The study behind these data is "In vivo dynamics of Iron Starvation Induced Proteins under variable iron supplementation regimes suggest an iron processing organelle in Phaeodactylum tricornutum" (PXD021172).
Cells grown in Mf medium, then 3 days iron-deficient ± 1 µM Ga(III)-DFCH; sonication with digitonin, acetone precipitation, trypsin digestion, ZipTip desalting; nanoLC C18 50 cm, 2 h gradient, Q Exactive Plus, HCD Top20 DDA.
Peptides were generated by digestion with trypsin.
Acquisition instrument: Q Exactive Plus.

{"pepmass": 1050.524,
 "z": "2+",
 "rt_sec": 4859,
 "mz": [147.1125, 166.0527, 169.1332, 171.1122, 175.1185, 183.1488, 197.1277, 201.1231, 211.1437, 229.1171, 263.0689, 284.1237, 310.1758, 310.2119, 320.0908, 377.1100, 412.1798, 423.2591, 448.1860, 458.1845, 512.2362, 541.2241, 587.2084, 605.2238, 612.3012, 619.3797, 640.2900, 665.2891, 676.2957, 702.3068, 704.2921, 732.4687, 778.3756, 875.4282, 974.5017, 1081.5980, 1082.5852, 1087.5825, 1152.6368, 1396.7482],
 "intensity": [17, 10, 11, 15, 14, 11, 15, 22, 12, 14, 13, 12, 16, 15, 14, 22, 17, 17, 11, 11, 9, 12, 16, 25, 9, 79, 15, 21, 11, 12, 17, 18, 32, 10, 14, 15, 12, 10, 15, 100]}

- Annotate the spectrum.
  147.1125 (y1 +K); 310.1758 (y2 +Y); 423.2591 (y3 +L); 619.3797 (y5 +PV); 732.4687 (y6 +L); 1081.5980 (y9 +GYE); 1152.6368 (y10 +A); 1396.7482 (y12 +PF); 229.1171 (b2 +DL); 458.1845 (b5 +GGD); 605.2238 (b6 +M(ox)); 704.2921 (b7 +V); 541.2241 (b6-CH4SO); 587.2084 (b6-H2O); 640.2900 (b7-CH4SO); 201.1231 (a2); 676.2957 (a7); 169.1332 (int VP-CO); 171.1122 (int LG); 183.1488 (int LP-CO); 197.1277 (int VP); 211.1437 (int LP); 263.0689 (int DM(ox)); 310.2119 (int LPV); 320.0908 (int GDM(ox)); 377.1100 (int GGDM(ox)); 665.2891 (int PFAGYE)

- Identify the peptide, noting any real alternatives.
  DLGGDM(ox)VPFAGYELPVLYK
Confidence in the match: very high
Other possibilities: none

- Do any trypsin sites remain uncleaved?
  Zero.

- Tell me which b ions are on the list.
  b2, b5, b6 and b7.

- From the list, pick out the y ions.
  y1, y2, y3, y5, y6, y9, y10 and y12.